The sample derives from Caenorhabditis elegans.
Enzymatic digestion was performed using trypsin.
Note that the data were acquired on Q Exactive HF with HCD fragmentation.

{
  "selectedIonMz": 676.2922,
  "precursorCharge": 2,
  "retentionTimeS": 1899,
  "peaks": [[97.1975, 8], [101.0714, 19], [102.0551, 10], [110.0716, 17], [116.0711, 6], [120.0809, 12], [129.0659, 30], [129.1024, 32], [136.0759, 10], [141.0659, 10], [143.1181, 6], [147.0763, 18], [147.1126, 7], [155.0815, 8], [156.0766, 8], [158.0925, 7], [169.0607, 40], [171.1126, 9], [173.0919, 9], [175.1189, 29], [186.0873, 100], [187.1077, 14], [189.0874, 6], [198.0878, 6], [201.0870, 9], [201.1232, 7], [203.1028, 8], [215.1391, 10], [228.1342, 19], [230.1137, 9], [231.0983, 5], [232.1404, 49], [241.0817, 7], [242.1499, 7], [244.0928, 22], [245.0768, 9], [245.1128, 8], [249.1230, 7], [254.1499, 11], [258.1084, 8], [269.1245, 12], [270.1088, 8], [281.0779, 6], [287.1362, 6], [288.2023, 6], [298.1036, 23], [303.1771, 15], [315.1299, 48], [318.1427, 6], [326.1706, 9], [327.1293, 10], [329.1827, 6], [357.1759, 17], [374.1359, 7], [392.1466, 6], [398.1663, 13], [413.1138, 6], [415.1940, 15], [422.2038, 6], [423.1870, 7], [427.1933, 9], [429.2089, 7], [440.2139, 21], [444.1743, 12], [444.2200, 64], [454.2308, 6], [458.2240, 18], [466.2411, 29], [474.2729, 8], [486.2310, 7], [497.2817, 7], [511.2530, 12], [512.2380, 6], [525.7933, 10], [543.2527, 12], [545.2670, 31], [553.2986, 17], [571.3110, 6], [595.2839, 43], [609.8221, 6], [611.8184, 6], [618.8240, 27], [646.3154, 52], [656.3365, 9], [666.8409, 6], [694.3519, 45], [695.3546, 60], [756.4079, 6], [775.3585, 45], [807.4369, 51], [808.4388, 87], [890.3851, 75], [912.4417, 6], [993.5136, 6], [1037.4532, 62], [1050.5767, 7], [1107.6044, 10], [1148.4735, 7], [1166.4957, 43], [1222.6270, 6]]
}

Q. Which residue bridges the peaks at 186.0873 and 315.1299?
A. Peak-to-peak difference 129.0426; matches glutamate (E), residue mass 129.0426.

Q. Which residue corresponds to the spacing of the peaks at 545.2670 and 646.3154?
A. The spacing comes out at 101.0484. That corresponds to threonine (T), residue mass 101.0477.

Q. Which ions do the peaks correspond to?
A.
y1 +R 175.1189
y2 +G 232.1404
y4 +PD 444.2200
y5 +T 545.2670
y6 +T 646.3154
y7 +E 775.3585
y8 +D 890.3851
y9 +F 1037.4532
y10 +E 1166.4957
b2 +GQ 186.0873
b3 +E 315.1299
y4-17 427.1933
b2-17 169.0607
b3-17 298.1036
a2 158.0925
a3 287.1362
int(PDG) 270.1088
int(EFD-18) 374.1359
int(EFD) 392.1466
immonium Q 101.0714
immonium E 102.0551
immonium F 120.0809

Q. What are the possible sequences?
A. GQEFDETTPDGR (near certain, 99%)

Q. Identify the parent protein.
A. Fatty acid-binding protein homolog 6 (lbp-6, O01812), residues 68 to 79.

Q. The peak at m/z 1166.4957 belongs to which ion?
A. The ion y10 accounts for m/z 1166.4957: the last 10 residues (EFDETTPDGR), charge 1+.

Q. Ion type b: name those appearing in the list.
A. b2 and b3.

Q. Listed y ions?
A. y1, y2, y4, y5, y6, y7, y8, y9 and y10.